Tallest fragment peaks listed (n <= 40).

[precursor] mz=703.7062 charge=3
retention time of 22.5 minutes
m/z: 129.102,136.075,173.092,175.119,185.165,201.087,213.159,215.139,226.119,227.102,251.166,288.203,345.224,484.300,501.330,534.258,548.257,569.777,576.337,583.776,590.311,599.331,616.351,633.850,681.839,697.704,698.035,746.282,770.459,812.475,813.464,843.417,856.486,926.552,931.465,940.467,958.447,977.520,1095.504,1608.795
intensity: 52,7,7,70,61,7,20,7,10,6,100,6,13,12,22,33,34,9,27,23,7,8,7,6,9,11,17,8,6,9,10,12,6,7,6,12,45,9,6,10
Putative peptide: VIETERDDHALTIDGLRR
Confidence: 0.90
Modifications: none
Calculated mass: 2108.0974 Da
Precursor error: -0.3 ppm
Bond coverage: 8 of 17
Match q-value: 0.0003
Explained peaks:
251.17  y4^2
175.12  y1
185.17  a2
958.45  b8
548.26  b9^2
576.34  y10^2
583.78  b10^2
501.33  y4
213.16  b2
698.04  precursor-NH3^3
940.47  y16-NH3^2
484.30  y4-NH3
843.42  b7
697.70  precursor-H2O^3
813.46  y7-NH3
1608.80  b14
681.84  b12-H2O^2
812.48  y7-H2O
599.33  y5-NH3
926.55  y8-NH3
616.35  y5
215.14  internal LT
633.85  y11^2
1095.50  b9

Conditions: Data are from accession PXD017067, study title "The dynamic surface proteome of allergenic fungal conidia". Sample conditions: organism: Alternaria alternata; material: resting conidia. Digestion of the proteins employed trypsin. Measured on Q Exactive.